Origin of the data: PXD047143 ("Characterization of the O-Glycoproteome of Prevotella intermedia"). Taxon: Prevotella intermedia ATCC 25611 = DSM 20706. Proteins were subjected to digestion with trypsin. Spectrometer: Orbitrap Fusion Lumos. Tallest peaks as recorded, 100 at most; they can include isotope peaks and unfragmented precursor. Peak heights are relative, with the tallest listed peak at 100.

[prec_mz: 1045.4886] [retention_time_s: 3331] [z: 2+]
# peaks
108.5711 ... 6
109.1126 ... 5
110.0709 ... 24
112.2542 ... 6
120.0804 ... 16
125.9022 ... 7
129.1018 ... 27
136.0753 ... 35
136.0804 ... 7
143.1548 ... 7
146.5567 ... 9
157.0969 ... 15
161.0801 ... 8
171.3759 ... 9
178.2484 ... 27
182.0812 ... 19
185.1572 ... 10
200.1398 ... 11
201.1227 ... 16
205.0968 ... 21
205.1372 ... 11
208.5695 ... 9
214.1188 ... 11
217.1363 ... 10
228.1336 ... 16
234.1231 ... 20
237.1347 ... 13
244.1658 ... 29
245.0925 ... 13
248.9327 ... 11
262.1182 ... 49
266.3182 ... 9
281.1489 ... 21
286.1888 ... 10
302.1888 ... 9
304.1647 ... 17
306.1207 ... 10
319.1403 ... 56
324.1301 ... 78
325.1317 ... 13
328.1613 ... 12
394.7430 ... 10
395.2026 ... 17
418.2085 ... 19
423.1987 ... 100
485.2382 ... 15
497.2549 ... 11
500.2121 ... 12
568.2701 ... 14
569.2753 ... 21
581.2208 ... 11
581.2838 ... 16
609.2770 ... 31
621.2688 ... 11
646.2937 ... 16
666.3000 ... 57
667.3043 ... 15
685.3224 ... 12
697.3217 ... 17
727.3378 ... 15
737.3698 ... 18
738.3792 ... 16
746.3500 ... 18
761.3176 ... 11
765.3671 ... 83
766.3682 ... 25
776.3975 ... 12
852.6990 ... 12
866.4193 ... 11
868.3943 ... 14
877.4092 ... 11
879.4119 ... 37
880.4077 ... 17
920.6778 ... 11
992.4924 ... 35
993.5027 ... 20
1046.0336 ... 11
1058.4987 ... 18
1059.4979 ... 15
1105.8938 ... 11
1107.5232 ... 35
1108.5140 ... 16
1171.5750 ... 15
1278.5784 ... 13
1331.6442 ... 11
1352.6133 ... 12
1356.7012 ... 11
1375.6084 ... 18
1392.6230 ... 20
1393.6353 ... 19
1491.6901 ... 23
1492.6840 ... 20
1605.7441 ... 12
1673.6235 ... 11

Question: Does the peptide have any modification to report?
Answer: None to report.

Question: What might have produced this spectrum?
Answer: DAHVWGVNLDGNNVNFGVY [99%]

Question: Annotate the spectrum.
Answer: 110.0709: imm H; 120.0804: imm F; 129.1018: int GV-CO; 136.0753: imm Y; 157.0969: int GV; 182.0812: y1+; 200.1398: int NL-CO; 205.0968: int FG; 214.1188: int VN; 228.1336: int NL; 234.1231: int NF-CO; 237.1347: int HV; 262.1182: int NF; 281.1489: y2+; 304.1647: int FGV; 306.1207: b3-H2O+; 319.1403: int NFG; 324.1301: b3+; 325.1317: b3+ 13C; 328.1613: int NNV; 395.2026: a4+; 418.2085: int VNFG; 423.1987: b4+; 485.2382: y4+; 581.2838: a5+; 609.2770: b5+; 666.3000: b6+; 667.3043: b6+ 13C; 737.3698: a7+; 738.3792: a7+ 13C; 746.3500: b14++; 765.3671: b7+; 766.3682: b7+ 13C; 868.3943: b16-NH3++; 879.4119: b8+; 880.4077: b8+ 13C; 992.4924: b9+; 993.5027: b9+ 13C; 1107.5232: b10+; 1278.5784: b12+; 1375.6084: b13-NH3+; 1392.6230: b13+; 1393.6353: b13+ 13C; 1491.6901: b14+; 1492.6840: b14+ 13C; 1605.7441: b15+

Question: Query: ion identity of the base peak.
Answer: The peak at m/z 423.1987 belongs to b4+, i.e. the first 4 residues (DAHV), charge 1+.

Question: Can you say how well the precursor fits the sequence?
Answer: The theoretical m/z is 1045.4900, which gives an error of -1.3 ppm.